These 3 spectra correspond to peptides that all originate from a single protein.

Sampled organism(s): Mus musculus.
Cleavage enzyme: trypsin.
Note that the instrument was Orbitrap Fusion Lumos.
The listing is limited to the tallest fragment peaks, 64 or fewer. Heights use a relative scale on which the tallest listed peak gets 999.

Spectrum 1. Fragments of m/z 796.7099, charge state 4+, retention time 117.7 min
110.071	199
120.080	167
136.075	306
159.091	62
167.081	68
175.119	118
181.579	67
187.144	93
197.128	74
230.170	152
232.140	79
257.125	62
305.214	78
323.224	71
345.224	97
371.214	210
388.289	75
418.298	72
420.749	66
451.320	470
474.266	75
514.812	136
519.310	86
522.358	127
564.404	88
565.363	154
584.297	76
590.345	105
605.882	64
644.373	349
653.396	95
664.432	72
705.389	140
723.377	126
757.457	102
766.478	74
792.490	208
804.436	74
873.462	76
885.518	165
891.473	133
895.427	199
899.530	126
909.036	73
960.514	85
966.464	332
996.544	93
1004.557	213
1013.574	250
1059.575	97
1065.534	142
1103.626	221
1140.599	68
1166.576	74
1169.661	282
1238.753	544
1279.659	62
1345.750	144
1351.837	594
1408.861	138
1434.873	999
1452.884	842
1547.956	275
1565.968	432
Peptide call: (+304.21)-TRPGLQAPLLTLYSAQGVQQLGLELGR
Certainty: almost certain, 99%
Peak annotations:
| m/z | ion |
|---|---|
| 1434.873 | b11-18 |
| 1452.884 | b11 |
| 1351.837 | b10 |
| 1238.753 | b9 |
| 1565.968 | b12 |
| 644.373 | y6 |
| 136.075 | immonium Y |
| 1169.661 | y11 |
| 1547.956 | b12-18 |
| 1013.574 | y9 |
| 885.518 | y8 |
| 514.812 | b7(2+) |
| 899.530 | b14-18(2+) |
| 175.119 | y1 |
| 757.457 | y7 |
| 345.224 | y3 |
| 996.544 | y9-17 |
| 232.140 | y2 |
| 305.214 | cleaved tag |
| 474.266 | y4 |
| 257.125 | internal-QQ |

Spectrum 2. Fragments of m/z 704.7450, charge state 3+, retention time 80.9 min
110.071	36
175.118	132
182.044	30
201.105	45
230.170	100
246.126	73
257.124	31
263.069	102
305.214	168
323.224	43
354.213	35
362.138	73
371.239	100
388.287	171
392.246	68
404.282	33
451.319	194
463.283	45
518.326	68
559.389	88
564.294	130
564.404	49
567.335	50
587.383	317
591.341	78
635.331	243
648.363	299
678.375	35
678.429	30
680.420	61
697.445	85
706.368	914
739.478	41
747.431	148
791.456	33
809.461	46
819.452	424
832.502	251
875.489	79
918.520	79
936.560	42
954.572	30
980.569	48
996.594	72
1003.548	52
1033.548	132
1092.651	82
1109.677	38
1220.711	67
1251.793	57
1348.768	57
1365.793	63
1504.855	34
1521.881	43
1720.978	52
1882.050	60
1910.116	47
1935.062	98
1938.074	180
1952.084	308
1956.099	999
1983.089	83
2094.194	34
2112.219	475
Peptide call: (+304.21)-SAQGVQQLGLELGRPVR
Certainty: almost certain, 99%
Peak annotations:
| m/z | ion |
|---|---|
| 2112.219 | prec |
| 648.363 | b4 |
| 305.214 | cleaved tag |
| 747.431 | b5 |
| 175.118 | y1 |
| 371.239 | y3 |
| 697.445 | y6 |
| 1092.651 | y10-17 |
| 875.489 | b6 |
| 591.341 | b3 |
| 996.594 | y9 |
| 392.246 | b1 |
| 1220.711 | y11-17 |
| 1365.793 | y12 |
| 680.420 | y6-17 |
| 1348.768 | y12-17 |
| 1720.978 | y16 |
| 1003.548 | b7 |
| 567.335 | y5-17 |
| 809.461 | y7-17 |
| 463.283 | b2 |
| 1521.881 | y14 |
| 1109.677 | y10 |
| 354.213 | y3-17 |
| 1504.855 | y14-17 |
| 257.124 | internal-AQG |

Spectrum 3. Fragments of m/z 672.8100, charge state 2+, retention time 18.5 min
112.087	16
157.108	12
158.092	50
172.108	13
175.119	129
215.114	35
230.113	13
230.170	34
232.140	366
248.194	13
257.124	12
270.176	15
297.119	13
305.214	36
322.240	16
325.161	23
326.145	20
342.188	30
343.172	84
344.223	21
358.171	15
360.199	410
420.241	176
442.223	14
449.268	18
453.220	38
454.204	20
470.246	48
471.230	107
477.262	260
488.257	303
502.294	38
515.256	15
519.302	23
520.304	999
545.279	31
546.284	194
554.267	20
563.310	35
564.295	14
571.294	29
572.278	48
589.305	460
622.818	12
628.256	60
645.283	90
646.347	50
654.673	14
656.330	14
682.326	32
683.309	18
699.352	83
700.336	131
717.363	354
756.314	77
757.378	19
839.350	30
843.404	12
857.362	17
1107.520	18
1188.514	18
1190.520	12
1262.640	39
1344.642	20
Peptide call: (+304.21)-DGC(+47.98)QTQQGR
Certainty: highly likely, 90%
Peak annotations:
| m/z | ion |
|---|---|
| 589.305 | y5 |
| 360.199 | y3 |
| 232.140 | y2 |
| 717.363 | y6 |
| 488.257 | y4 |
| 477.262 | b2 |
| 420.241 | b1 |
| 700.336 | y6-17 |
| 175.119 | y1 |
| 471.230 | y4-17 |
| 343.172 | y3-17 |
| 699.352 | y6-18 |
| 756.314 | b4 |
| 628.256 | b3 |
| 158.092 | y1-17 |
| 470.246 | y4-18 |
| 572.278 | y5-17 |
| 305.214 | cleaved tag |
| 215.114 | y2-17 |
| 342.188 | y3-18 |
| 839.350 | b5-18 |
| 571.294 | y5-18 |
| 449.268 | a2 |
| 857.362 | b5 |
| 112.087 | immonium R-17 |
| 358.171 | internal-QTQ |
| 230.113 | internal-QT |
| 257.124 | internal-QQ |
| 157.108 | y1-18 |

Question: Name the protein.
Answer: Collagen alpha-2(XI) chain (Col11a2, Q64739).